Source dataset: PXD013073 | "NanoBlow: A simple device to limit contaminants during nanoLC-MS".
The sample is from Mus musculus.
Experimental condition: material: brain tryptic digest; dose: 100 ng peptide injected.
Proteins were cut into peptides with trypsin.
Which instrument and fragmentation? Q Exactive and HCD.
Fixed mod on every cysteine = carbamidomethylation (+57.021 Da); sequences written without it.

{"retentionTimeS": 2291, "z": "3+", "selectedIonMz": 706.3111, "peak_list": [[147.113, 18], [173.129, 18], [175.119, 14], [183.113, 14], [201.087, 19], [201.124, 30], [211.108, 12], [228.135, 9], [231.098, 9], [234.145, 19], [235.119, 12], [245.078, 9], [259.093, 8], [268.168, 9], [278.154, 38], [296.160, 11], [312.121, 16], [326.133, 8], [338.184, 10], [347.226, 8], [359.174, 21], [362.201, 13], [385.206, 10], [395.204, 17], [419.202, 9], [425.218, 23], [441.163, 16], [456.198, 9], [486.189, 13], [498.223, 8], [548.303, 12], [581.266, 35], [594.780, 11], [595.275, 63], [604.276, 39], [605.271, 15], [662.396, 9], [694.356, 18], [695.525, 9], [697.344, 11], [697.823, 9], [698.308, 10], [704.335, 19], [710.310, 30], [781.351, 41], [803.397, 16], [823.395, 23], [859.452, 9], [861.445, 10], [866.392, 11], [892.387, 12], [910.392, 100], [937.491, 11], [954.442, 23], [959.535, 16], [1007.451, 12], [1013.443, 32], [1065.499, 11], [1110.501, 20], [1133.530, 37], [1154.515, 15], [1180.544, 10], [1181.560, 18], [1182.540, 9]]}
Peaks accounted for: 173.129: a2; 175.119: y1; 183.113: b2-H2O; 201.087: AE internal; 201.124: b2; 235.119: HP internal; 296.160: PPT internal; 338.184: y2; 395.204: y3; 425.218: b4; 498.223: y9-H2O(2+); 581.266: y5; 595.275: y11-H2O(2+); 604.276: y11(2+); 710.310: y6; 781.351: y7; 892.387: b9-H2O; 910.392: b9; 1007.451: b10; 1013.443: y9; 1110.501: y10
Match: SISHPESGDPPTMAEGEGYR, high, 99%
Modified residues: none; Molecular formula: C88H133N25O34S; Monoisotopic mass: 2115.9167 Da; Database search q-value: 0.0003; Order not shown by the fragments: S1-I2, S3-H4, P5-D9, T12-M13, G16-E17
Another precursor seems to contribute: RFDDAVVQSDMK/2 at m/z 705.84, with 147.113: y1; 278.154: y2; 419.202: b3; 605.271: b5; 704.335: b6; 1133.530: b10